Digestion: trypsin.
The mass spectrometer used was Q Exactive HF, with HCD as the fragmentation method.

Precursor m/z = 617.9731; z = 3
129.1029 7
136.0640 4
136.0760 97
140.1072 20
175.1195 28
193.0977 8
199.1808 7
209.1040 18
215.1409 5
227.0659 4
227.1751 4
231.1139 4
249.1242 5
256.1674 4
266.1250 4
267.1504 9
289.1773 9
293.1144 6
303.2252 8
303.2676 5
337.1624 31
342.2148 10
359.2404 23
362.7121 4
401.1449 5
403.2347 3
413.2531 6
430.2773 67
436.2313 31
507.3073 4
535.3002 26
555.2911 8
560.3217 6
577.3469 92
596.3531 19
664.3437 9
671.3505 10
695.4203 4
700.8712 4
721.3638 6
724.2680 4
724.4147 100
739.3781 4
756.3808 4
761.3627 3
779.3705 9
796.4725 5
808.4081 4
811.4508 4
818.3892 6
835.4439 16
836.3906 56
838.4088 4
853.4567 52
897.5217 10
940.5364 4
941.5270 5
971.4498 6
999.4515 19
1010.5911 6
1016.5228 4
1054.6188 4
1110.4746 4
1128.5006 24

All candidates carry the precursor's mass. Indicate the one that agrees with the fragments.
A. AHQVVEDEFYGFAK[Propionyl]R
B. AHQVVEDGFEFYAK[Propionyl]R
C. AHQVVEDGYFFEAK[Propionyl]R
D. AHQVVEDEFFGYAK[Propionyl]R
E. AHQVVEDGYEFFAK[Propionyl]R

AHQVVEDGYEFFAK[Propionyl]R, listed as E. b and y ions matched in the spectrum: 11 for A, 11 for B, 13 for C, 9 for D and 18 for E.

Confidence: 90%
Peaks accounted for:
y1: 175.1195
y2: 359.2404
y3: 430.2773
y4: 577.3469
y4++: 289.1773
y5: 724.4147
y5++: 362.7121
y6: 853.4567
y7: 1016.5228
b2: 209.1040
b3: 337.1624
b4: 436.2313
b5: 535.3002
b6: 664.3437
b7: 779.3705
b8: 836.3906
b9: 999.4515
b10: 1128.5006
y2-NH3: 342.2148
y3-NH3: 413.2531
y4-NH3: 560.3217
y6-H2O: 835.4439
b7-H2O: 761.3627
b8-H2O: 818.3892
a5: 507.3073
int(AK[Propionyl]): 256.1674
int(HQ): 266.1250
int(YE): 293.1144
int(FAK[Propionyl]): 403.2347
immonium Y: 136.0760